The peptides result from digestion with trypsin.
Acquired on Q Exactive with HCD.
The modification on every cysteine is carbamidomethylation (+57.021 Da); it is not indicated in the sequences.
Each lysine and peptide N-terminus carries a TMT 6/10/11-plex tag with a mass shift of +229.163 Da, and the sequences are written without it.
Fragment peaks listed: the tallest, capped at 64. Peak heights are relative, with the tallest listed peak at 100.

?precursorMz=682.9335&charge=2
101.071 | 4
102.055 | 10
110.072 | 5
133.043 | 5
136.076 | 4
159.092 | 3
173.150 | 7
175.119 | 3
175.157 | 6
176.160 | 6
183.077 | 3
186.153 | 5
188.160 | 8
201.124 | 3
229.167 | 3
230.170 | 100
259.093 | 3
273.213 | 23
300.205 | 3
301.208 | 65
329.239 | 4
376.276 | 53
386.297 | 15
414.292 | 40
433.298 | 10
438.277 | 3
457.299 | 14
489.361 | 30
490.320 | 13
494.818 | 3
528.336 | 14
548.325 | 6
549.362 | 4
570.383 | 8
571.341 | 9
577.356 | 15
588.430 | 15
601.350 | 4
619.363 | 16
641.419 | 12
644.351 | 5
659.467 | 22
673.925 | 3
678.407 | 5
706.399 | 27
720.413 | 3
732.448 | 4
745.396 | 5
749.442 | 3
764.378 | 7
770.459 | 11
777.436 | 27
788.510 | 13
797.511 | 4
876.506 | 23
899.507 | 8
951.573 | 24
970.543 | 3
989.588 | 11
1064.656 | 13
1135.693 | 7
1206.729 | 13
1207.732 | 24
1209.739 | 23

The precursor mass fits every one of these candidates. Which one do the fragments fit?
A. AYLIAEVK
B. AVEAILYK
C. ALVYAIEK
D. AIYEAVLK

D; AIYEAVLK. Tally of matched b and y ions: 6 for A, 4 for B, 6 for C and 14 for D.

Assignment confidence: secure, 99%
Peaks accounted for: y1 +K (376.276), y2 +L (489.361), y3 +V (588.430), y4 +A (659.467), y5 +E (788.510), y6 +Y (951.573), y7 +I (1064.656), b1 +A (301.208), b2 +I (414.292), b3 +Y (577.356), b4 +E (706.399), b5 +A (777.436), b6 +V (876.506), b7 +L (989.588), a1 (273.213), a2 (386.297), a3 (549.362), a4 (678.407), a5 (749.442), precursor-H2O++ (673.925), Imm-E (102.055), Imm-Y (136.076), tag ion (230.170)
Probable second peptide in the scan: VQALEEANNDLENK, 3+, precursor 682.37. Ions: b2 (457.299), y2 (490.320), b3 (528.336), y3 (619.363), b4 (641.419), y4 (732.448), b5 (770.459), b6 (899.507), b7 (970.543)